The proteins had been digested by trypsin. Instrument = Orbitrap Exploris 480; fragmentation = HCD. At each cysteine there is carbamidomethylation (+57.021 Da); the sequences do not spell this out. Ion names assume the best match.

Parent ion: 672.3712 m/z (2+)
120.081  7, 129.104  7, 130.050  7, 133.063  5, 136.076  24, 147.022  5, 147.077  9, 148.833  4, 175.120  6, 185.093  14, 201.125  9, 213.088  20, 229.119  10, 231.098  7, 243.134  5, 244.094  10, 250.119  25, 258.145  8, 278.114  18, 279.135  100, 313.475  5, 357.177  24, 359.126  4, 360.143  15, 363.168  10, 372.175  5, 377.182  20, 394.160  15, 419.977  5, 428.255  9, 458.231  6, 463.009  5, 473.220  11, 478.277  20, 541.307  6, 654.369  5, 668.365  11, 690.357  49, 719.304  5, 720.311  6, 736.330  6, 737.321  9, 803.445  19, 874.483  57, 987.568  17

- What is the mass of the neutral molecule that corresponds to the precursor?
  Neutral mass: 1342.728 Da; formula: (m/z − 1.00728) × 2.

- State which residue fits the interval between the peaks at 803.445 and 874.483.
  gap=71.038; residue=alanine (A); residue mass=71.037

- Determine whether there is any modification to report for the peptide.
  No.

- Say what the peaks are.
  y1 at 175.120, y4 at 478.277, y6 at 690.357, y7 at 803.445, y8 at 874.483, y9 at 987.568, b2 at 229.119, b3 at 357.177, b5 at 541.307, a2 at 201.125, immonium F at 120.081

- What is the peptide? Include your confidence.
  {"IDQIALPDFGVR": "firm"}